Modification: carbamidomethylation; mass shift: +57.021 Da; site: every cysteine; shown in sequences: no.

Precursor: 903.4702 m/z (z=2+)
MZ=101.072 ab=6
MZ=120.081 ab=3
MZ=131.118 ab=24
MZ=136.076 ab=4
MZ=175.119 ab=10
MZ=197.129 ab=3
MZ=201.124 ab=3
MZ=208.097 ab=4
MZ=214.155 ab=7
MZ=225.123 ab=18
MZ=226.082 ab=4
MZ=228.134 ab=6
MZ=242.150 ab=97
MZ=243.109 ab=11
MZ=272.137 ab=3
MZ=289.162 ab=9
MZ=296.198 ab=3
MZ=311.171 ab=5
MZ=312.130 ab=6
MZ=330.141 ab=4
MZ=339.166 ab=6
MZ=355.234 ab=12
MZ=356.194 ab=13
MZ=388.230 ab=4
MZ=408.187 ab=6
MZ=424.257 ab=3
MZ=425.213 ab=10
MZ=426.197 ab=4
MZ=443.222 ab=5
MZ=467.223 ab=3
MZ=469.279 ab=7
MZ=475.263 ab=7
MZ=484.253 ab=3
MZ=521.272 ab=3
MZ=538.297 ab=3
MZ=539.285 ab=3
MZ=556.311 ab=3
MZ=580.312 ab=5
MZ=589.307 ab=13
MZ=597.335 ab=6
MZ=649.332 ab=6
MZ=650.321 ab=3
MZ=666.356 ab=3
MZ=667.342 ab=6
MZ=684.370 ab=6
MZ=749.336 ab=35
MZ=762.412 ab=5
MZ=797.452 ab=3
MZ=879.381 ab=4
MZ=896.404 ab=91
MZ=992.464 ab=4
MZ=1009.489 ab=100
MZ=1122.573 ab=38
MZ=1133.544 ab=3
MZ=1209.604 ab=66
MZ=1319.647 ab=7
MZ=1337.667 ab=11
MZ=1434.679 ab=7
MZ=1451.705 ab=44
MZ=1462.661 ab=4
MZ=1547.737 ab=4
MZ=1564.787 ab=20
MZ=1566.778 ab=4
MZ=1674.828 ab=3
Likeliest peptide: LQINQSIIFCNSVNR (99%)
Modified residues: only the fixed ones
Formula: C77H128N24O24S
Monoisotopic mass: 1804.9254 Da
Precursor error: +0.2 ppm
Bond coverage: 13 of 14
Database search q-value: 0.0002
From protein: Probable eukaryotic initiation factor 4A (Tb10.70.3290, Q38BK1)
Measured neutral mass: 1804.926 Da
Explained peaks: 175.119 y1, 289.162 y2, 388.230 y3, 475.263 y4, 589.307 y5, 749.336 y6, 896.404 y7, 1009.489 y8, 1122.573 y9, 1209.604 y10, 1337.667 y11, 1451.705 y12, 1564.787 y13, 242.150 b2, 355.234 b3, 469.279 b4, 597.335 b5, 684.370 b6, 797.452 b7, 272.137 y2-NH3, 879.381 y7-NH3, 992.464 y8-NH3, 1319.647 y11-H2O, 1434.679 y12-NH3, 1674.828 y14-H2O, 225.123 b2-NH3, 580.312 b5-NH3, 666.356 b6-H2O, 667.342 b6-NH3, 214.155 a2, 201.124 int(SI), 228.134 int(IN), 243.109 int(NQ), 312.130 int(NQS-H2O), 330.141 int(NQS), 356.194 int(QIN), 443.222 int(INQS), 484.253 int(QINQ), 101.072 imm Q, 120.081 imm F

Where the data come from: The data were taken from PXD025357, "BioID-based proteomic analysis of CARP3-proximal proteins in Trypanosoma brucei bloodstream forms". The origin of the sample is Trypanosoma brucei. Digestion enzyme: trypsin. Acquired on Q Exactive. The peak lists were processed by MaxQuant, which moves fragments of known charge to their 1+ m/z.